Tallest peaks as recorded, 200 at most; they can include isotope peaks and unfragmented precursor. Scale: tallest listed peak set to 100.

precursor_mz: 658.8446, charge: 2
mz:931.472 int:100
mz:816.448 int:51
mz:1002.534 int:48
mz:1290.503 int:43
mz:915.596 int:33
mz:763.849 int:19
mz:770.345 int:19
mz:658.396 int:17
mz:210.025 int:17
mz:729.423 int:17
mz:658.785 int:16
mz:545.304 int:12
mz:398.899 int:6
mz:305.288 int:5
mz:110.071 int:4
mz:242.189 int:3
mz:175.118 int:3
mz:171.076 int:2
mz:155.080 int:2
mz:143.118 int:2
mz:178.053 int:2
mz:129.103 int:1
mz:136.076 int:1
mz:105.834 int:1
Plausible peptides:
1. VGSAADSALEQIR (0.99)
Modifications: none
Chemical formula: C54H93N17O21
Calculated mass: 1315.6732 Da
Precursor mass error: +1.1 ppm
Backbone bonds with an ion: 6 of 12
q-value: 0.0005
Protein's organism: Clavibacter nebraskensis
Order not fixed by the main ion series: V1-A4, A8-L9, E10-I12
Interpreted peaks:
- 175.118: y1
- 545.304: y4
- 729.423: y6
- 816.448: y7
- 931.472: y8
- 1002.534: y9
- 129.103: a2

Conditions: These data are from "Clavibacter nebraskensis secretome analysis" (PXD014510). The biological material was derived from Clavibacter nebraskensis NCPPB 2581. Sample details: material: bacterial secretome; strain: DOAB232 (weakly aggressive); medium: tomato xylem sap (non-host). Digestion enzyme: trypsin. MS instrument: Q Exactive.